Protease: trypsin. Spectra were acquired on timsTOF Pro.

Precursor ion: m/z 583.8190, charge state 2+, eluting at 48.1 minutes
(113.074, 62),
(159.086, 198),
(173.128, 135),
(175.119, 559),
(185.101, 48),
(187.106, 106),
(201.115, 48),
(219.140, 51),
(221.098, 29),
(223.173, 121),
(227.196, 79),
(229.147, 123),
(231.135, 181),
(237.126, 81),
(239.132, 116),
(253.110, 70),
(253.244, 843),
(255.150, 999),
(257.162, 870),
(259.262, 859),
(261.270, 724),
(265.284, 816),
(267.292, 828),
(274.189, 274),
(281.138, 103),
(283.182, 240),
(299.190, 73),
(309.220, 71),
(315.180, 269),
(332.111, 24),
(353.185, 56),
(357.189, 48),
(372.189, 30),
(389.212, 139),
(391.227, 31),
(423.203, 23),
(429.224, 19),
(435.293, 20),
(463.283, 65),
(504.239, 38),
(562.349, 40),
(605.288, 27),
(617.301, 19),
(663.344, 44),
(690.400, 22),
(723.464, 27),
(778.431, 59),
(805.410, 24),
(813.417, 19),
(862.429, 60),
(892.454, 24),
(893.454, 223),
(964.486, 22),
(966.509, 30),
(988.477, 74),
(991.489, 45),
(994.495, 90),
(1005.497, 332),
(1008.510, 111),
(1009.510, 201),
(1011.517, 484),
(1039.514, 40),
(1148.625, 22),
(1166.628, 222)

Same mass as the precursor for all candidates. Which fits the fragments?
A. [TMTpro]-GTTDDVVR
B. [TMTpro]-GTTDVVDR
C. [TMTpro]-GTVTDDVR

C
Matching b and y ions: 5 for A, 5 for B and 10 for C.

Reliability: confident
Ions assigned:
  175.119 y1
  257.162 y2-NH3
  274.189 y2
  332.111 int TDD
  372.189 y3-NH3
  389.212 y3
  435.293 a2
  463.283 b2
  504.239 y4
  562.349 b3
  605.288 y5
  778.431 b5
  805.410 y7
  893.454 b6
  1166.628 precursor